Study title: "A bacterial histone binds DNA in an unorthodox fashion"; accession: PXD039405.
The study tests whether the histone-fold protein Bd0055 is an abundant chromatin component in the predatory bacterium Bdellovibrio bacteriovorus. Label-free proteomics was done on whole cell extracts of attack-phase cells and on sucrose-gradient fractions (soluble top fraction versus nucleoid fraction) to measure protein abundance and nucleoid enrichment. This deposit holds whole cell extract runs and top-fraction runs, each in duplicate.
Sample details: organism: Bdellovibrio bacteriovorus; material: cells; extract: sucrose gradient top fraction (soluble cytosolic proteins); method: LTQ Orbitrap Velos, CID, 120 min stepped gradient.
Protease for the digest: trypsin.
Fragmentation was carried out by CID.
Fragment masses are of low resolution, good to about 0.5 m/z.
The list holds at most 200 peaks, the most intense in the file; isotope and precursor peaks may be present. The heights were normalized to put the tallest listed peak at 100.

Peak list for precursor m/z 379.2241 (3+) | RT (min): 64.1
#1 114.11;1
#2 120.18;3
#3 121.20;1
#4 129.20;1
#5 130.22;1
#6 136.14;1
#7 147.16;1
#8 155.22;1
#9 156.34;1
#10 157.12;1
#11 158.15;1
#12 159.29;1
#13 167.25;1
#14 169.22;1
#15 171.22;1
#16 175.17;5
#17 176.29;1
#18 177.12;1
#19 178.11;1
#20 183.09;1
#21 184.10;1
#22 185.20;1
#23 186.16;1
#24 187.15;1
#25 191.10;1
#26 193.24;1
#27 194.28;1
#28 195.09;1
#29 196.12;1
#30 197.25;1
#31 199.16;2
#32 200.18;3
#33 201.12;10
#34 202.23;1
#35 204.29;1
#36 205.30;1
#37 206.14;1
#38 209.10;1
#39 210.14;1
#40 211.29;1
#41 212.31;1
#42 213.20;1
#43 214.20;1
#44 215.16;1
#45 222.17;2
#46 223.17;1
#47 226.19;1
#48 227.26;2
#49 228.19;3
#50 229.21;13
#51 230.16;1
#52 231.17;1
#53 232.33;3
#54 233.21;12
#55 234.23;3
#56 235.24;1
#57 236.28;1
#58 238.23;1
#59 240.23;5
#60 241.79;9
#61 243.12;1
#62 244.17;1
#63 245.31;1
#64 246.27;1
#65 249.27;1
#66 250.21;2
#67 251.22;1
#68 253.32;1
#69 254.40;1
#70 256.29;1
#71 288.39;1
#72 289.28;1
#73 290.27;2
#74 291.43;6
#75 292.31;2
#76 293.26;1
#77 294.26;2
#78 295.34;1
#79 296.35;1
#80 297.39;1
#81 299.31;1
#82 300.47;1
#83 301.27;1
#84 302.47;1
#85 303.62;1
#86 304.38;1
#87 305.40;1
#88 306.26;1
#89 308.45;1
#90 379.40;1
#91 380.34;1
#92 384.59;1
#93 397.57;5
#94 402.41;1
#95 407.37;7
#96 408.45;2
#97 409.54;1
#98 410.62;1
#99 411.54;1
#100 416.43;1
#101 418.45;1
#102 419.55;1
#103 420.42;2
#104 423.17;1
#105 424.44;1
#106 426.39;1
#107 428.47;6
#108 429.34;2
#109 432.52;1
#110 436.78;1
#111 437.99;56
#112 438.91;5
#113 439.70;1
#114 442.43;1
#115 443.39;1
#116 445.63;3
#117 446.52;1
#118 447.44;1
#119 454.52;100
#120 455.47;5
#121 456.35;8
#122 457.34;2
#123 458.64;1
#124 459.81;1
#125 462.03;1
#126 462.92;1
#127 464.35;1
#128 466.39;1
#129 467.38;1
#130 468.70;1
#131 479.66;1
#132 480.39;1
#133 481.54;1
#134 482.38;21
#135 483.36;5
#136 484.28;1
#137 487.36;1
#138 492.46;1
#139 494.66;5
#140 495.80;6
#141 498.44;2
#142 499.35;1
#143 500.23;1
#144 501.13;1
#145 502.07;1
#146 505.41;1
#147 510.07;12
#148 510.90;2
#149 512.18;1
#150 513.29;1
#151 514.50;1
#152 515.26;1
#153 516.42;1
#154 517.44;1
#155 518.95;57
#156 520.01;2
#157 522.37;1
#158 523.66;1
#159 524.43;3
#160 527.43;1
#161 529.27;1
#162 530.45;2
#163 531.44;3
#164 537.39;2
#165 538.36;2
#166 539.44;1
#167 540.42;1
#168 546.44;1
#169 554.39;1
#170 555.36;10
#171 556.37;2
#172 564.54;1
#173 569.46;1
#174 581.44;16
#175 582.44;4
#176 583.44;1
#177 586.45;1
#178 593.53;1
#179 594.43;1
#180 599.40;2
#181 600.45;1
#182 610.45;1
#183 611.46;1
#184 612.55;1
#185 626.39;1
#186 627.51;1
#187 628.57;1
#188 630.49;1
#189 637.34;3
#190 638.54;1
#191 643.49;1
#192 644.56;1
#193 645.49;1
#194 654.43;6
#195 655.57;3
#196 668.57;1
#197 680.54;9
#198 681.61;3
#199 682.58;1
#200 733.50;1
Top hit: VENIVVLGHR
Certainty: 99%
Alternatives: none in contention
Calculated mass: 1134.6509 Da | Precursor neutral mass: 1134.650 Da
Fragment matches: 175.17 y1 | 482.38 y4 | 241.79 y4++ | 581.44 y5 | 291.43 y5++ | 680.54 y6 | 397.57 y7++ | 454.52 y8++ | 518.95 y9++ | 229.21 b2 | 456.35 b4 | 555.36 b5 | 654.43 b6 | 294.26 y2-H2O | 510.07 y9-H2O++ | 201.12 a2 | 457.34 b4 M+1 | 483.36 y4 M+1 | 556.37 b5 M+1 | 582.44 y5 M+1 | 655.57 b6 M+1 | 681.61 y6 M+1